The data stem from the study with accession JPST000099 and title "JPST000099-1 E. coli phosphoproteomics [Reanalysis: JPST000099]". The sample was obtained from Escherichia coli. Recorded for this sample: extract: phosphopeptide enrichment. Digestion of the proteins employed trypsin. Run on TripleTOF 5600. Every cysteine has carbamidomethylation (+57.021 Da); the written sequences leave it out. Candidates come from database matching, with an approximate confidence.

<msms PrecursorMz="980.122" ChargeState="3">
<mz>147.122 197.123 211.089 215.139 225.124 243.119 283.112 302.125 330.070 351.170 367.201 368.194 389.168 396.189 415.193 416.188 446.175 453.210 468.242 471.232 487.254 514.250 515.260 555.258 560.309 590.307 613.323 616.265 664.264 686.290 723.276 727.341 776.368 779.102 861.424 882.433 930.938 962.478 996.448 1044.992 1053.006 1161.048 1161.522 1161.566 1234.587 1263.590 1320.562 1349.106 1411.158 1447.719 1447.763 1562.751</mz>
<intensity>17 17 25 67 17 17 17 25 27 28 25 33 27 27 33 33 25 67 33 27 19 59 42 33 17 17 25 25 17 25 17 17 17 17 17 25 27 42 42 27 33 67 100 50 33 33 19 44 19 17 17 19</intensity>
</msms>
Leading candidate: EIGNGFSELNDAEDQAERFQEQVNAK
Estimated confidence: 0.90
Modifications: none
Monoisotopic mass: 2937.3377 Da
Explained intensity: 29%
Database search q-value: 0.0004
Protein match: Lysine--tRNA ligase, heat inducible (lysU, P0A8N6)
Position in protein: 422-447
Organism: Escherichia coli
Observed mass: 2937.344 Da
Order not shown by the fragments: E1-G5, S7-E8, N10-E13, Q15-E17, R18-K26
Marked peaks:
a2 215.139
b2-H2O 225.124
b4-H2O 396.189
b5-H2O 453.210
b5 471.232
y9++ 560.309
y16-NH3++ 930.938
y17++ 996.448
y18++ 1053.006
y20++ 1161.048
y21++ 1234.587
y12 1447.719
y13 1562.751